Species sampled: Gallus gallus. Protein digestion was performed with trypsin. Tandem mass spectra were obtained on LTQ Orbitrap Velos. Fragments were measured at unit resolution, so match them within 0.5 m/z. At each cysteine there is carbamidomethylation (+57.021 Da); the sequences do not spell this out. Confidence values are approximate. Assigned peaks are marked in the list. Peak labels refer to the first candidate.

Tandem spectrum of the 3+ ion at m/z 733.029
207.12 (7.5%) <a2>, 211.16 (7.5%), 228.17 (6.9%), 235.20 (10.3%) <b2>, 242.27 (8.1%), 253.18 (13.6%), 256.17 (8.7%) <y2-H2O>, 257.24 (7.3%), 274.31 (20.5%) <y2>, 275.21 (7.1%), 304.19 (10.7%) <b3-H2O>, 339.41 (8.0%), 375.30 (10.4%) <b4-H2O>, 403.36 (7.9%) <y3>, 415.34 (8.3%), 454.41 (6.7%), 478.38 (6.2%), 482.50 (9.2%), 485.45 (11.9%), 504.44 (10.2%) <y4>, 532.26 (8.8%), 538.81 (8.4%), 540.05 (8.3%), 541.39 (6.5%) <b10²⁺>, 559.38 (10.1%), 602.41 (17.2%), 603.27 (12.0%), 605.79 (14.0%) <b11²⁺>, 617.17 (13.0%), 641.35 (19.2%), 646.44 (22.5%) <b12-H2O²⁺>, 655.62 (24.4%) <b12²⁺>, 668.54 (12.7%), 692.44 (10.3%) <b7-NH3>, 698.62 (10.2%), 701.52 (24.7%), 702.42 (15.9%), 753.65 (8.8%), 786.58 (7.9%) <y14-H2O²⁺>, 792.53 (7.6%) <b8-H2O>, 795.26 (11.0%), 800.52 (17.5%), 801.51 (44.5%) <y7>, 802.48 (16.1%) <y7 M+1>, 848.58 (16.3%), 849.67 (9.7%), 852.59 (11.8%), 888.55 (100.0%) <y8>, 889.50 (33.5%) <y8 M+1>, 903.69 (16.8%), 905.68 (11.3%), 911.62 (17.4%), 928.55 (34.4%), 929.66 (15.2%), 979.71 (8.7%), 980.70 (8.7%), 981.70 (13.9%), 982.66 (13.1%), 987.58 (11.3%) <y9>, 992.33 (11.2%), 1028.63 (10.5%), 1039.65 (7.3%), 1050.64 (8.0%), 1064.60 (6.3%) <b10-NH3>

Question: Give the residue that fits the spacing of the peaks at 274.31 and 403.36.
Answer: The interval measures 129.05 and matches glutamate (E), residue mass 129.04.

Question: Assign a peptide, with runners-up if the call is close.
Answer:
- SFSASQTTDREVSSPLTEVR, secure, 99%